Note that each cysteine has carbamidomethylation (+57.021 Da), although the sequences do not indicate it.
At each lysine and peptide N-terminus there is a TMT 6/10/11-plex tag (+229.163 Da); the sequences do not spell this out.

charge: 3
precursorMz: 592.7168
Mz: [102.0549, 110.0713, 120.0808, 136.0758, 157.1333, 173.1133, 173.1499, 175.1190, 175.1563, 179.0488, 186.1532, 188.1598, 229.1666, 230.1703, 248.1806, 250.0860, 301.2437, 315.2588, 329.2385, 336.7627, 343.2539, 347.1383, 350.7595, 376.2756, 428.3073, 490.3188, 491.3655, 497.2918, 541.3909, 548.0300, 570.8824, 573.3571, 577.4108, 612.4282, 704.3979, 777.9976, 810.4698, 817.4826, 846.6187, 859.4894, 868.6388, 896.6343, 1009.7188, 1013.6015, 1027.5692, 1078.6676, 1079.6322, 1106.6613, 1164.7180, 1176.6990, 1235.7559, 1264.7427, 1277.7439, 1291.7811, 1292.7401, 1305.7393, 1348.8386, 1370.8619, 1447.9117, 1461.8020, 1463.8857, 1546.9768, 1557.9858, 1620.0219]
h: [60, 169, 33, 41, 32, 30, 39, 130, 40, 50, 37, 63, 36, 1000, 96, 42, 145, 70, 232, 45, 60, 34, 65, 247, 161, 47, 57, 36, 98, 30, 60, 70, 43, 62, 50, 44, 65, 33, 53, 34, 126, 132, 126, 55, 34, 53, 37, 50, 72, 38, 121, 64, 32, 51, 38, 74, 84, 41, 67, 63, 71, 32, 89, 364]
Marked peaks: 376.28 y1 +K, 846.62 y3 +LK, 1164.72 y6 +CSA, 1235.76 y7 +A, 1348.84 y8 +L, 1447.91 y9 +V, 329.24 b1 +V, 428.31 b2 +V, 541.39 b3 +L, 612.43 b4 +A, 859.49 b6 +CS, 301.24 a1, 230.17 whole tag
Interpretation: VVLACSALKK
Posterior probability: 99%
Other candidates: n/a
Modified residues: only the fixed ones
Precursor mass error: -1.4 ppm
Matched intensity: 42%
Backbone bonds with an ion: 7 of 9
Organism: Homo sapiens
Order not shown by the fragments: C5-S6, L8-K9

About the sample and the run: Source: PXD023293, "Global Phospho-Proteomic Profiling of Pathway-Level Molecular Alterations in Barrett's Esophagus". The sample originates from Homo sapiens. Experimental condition: material: esophageal biopsy; multiplexed: Barrett's esophagus, paired adjacent normal and non-Barrett's control biopsies. Protein cleavage by trypsin. The peptides were measured on Q Exactive HF-X. Fragments with a clear isotope pattern were recalculated as singly charged ions.